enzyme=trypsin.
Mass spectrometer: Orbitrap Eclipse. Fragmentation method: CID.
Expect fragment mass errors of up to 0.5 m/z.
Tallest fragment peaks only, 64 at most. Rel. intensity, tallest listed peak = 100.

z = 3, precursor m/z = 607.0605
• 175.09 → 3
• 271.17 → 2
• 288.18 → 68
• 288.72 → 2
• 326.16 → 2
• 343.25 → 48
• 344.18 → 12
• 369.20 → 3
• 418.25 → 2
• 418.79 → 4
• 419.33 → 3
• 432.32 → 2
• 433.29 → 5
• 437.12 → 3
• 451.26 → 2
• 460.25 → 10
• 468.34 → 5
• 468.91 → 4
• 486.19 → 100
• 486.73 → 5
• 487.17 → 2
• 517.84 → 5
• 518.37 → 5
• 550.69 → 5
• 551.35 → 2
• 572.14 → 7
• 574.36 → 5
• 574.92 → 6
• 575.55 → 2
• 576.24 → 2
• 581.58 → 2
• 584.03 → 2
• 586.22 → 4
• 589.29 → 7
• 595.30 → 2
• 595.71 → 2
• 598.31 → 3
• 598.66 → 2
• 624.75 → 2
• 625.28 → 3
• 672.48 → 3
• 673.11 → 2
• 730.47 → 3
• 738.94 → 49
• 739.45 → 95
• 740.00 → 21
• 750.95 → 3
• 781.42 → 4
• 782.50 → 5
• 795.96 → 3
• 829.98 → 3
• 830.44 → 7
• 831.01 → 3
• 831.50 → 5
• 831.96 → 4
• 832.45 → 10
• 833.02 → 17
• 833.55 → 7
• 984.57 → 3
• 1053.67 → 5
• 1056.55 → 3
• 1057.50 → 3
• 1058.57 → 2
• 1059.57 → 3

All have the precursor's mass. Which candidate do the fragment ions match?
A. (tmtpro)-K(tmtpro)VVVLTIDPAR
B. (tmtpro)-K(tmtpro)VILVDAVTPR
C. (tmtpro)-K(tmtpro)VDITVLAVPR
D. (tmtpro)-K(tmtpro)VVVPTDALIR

A
Tally of matched b and y ions: 10 for A, 4 for B, 3 for C and 6 for D.

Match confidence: secure, 99%
Fragment assignments: 739.45 (b8^2+); 343.25 (y3); 574.36 (b5^2+); 175.09 (y1)